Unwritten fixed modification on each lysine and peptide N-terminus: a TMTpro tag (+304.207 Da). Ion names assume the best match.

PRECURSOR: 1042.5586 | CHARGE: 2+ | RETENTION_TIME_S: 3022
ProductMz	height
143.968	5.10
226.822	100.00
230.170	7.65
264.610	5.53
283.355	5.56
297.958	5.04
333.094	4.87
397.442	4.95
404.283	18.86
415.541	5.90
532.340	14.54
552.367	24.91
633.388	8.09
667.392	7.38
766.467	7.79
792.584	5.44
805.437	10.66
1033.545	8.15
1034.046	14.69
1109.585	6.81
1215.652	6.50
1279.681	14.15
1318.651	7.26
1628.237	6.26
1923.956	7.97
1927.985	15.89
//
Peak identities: 552.37 y2 +TK, 667.39 y3 +D, 766.47 y4 +V, 1109.59 y7 +NND, 1279.68 y9 +GI, 404.28 b1 +V, 532.34 b2 +Q, 633.39 b3 +T, 805.44 b5 +GD, 1318.65 b10, 1033.55 precursor-H2O 2+, 1034.05 precursor-NH3 2+
Top hit: VQTGDGINNDVDTK
Confidence in the match: 99%
Competing matches: none in contention
Modified residues: only the fixed ones | Elemental formula: C75[13C]14H148N20[15N]4O32 | Matched intensity: 43% | Precursor neutral mass: 2083.103 Da | Stretches of unproven order: G4-D5, G6-I7, N8-D10, T13-K14

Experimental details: The enzyme used for digestion was trypsin. Instrument of acquisition: Orbitrap Fusion Lumos.